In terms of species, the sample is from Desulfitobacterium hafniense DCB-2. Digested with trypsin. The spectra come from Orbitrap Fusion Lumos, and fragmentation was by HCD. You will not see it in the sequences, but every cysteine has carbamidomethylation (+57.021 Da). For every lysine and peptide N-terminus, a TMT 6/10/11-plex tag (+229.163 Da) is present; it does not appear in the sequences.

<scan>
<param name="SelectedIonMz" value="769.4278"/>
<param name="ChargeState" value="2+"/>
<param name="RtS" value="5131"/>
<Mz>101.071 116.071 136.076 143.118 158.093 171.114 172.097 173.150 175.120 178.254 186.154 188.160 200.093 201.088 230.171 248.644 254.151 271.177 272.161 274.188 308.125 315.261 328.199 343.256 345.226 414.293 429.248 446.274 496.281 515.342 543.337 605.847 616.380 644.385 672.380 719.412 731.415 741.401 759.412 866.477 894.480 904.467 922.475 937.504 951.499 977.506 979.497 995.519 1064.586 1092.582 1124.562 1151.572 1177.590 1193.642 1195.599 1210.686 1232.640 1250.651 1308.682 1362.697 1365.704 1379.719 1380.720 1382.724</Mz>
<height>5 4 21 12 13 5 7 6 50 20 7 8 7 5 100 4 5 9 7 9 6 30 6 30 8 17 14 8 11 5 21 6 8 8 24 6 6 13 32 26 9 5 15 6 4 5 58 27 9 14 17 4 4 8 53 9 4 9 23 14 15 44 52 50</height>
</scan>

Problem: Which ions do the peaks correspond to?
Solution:
175.120: y1 +R
345.226: y3 +GI
446.274: y4 +T
616.380: y6 +GI
866.477: y8 +SY
995.519: y9 +E
1124.562: y10 +E
1195.599: y11 +A
343.256: b1 +L
414.293: b2 +A
543.337: b3 +E
672.380: b4 +E
759.412: b5 +S
922.475: b6 +Y
979.497: b7 +G
1092.582: b8 +I
1250.651: b10 +TG
158.093: y1-NH3
271.177: y2-NH3
328.199: y3-NH3
429.248: y4-NH3
977.506: y9-H2O
1177.590: y11-H2O
741.401: b5-H2O
904.467: b6-H2O
1232.640: b10-H2O
315.261: a1
515.342: a3
644.385: a4
731.415: a5
894.480: a6
951.499: a7
1064.586: a8
143.118: GI-CO internal
171.114: GI internal
201.088: AE internal
254.151: GIT-H2O internal
272.161: GIT internal
308.125: SYG internal
136.076: imm Y
230.171: tag ion

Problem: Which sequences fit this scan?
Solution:
1. LAEESYGITGIR, probability 99%